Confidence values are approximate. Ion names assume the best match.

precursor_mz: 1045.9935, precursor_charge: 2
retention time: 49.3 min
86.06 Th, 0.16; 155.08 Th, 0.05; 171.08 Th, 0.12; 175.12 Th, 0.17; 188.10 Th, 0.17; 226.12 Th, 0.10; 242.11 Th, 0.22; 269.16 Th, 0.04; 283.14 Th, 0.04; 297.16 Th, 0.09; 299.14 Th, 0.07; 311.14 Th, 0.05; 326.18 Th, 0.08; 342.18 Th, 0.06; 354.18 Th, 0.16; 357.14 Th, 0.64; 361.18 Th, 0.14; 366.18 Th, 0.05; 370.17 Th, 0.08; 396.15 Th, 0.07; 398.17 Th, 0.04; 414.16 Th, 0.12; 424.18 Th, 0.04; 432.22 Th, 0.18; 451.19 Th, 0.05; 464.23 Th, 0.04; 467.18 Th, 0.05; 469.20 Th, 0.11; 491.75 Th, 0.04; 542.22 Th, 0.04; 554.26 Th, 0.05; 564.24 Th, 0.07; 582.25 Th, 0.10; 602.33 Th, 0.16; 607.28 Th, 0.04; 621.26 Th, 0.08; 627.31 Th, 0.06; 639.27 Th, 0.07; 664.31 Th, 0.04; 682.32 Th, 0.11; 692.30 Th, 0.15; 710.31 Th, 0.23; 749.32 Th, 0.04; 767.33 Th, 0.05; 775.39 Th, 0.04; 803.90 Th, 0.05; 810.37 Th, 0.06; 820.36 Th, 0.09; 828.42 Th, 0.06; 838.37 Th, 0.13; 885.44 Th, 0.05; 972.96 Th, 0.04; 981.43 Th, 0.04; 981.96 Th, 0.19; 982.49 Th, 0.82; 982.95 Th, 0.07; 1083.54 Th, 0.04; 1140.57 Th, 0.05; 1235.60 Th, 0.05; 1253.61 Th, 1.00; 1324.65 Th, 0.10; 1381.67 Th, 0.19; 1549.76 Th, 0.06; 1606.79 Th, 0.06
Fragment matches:
- y1, 175.12
- y3, 361.18
- y4, 432.22
- y6, 602.33
- y8, 828.42
- y9, 885.44
- y10, 982.49
- y11, 1083.54
- y12, 1140.57
- b3, 242.11
- b4, 299.14
- internal-GPA, 226.12
- internal-GPAG, 283.14
- internal-PAGA, 297.16
- internal-PGSD, 357.14
- internal-PGSDG, 414.16
Interpretation: GSPGSDGPAGAPGTPGPQ(deam)GIAGQ(deam)R 0.85
Mods: deamidation on Q18 and deamidation on Q23 | Chemical formula: C86H135N27O34 | Neutral mass: 2089.972 Da | Stretches of unproven order: G1-P3, S5-P12, P17-Q18, G19-I20, G22-Q23

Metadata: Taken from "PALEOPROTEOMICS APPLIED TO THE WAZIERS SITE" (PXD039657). Ancient mammalian bones (about 130,000–120,000 years old, late Chibanian/early Upper Pleistocene) from an archaeological site with Neanderthal traces were analysed by proteomics to identify taxa from small samples. Collagen I peptides were matched to modern sequences by homology for taxonomic classification. Sample conditions: material: ancient bone (Pleistocene); extract: eFASP tryptic digest. The peptides come from proteins digested with trypsin. Instrument of acquisition: Q Exactive Plus.